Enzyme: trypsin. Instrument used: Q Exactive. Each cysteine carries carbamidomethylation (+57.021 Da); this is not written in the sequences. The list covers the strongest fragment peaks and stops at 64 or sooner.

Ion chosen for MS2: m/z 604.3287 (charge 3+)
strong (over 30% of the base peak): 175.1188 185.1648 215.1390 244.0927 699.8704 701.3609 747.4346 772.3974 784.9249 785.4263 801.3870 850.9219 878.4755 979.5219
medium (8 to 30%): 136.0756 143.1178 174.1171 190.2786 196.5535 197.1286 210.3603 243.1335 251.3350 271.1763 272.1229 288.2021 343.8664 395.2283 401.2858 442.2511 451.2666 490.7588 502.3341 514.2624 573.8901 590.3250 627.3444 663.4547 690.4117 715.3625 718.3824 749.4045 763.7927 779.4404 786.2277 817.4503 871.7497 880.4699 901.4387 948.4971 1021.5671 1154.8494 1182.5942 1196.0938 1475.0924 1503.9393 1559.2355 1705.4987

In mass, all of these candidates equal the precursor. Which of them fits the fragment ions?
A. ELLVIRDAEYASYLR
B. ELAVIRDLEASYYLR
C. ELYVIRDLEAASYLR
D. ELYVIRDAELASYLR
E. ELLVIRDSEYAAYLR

B, that is, ELAVIRDLEASYYLR.

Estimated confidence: 99%
Fragment assignments: Y immonium 136.0756, y1 175.1188, a2 215.1390, b2 243.1335, y2-NH3 271.1763, y2 288.2021, b4-H2O 395.2283, y3 451.2666, int RDLE 514.2624, b11-H2O++ 590.3250, y11++ 699.8704, y5 701.3609, y12++ 749.4045, y6 772.3974, b7-H2O 779.4404, y13++ 784.9249, y13++ isotope 785.4263, y7 901.4387, b9-H2O 1021.5671
Apparently also in the isolation window: GGEMIETLTMGSTTLIR (3+, m/z 603.97): b3 244.0927, y3 401.2858, y4 502.3341, y6 690.4117, y7 747.4346, y8 878.4755, y9 979.5219